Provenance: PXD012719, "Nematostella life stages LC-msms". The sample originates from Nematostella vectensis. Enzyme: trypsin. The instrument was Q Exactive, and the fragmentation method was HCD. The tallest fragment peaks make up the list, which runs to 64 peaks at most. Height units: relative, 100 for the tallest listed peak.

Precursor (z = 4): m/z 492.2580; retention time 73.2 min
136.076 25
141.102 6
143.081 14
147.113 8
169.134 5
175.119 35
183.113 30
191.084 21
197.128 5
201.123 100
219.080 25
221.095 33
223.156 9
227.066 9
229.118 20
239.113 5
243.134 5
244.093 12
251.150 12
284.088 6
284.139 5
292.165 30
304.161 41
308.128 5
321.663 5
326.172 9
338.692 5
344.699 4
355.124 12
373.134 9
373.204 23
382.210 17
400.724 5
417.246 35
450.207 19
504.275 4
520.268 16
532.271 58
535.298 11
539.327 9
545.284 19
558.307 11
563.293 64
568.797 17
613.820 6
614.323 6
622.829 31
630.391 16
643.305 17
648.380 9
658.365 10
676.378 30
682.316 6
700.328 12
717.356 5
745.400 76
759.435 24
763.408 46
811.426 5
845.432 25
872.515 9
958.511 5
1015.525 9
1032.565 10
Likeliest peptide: YKPWVHPVELGQDIER
Match confidence: firm, 99%
PTMs: none | Theoretical neutral mass: 1965.0108 Da | Precursor mass error: -4.0 ppm | Intensity explained: 27% | Bonds covered: 9 of 15 | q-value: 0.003 | Taxon: Nematostella vectensis | Precursor neutral mass: 1965.003 Da | Order taken from the database: Y1-K2, P3-H6, P7-V8, G11-Q12
What each peak is:
ion	m/z
y1	175.119
y2	304.161
y3	417.246
y4	532.271
y6	717.356
b2	292.165
b6	811.426
b8(2+)	504.275
b9(2+)	568.797
y5-17	643.305
y5-18(2+)	321.663
y6-17	700.328
PVE internal	326.172
PWVH internal	520.268
Imm-Y	136.076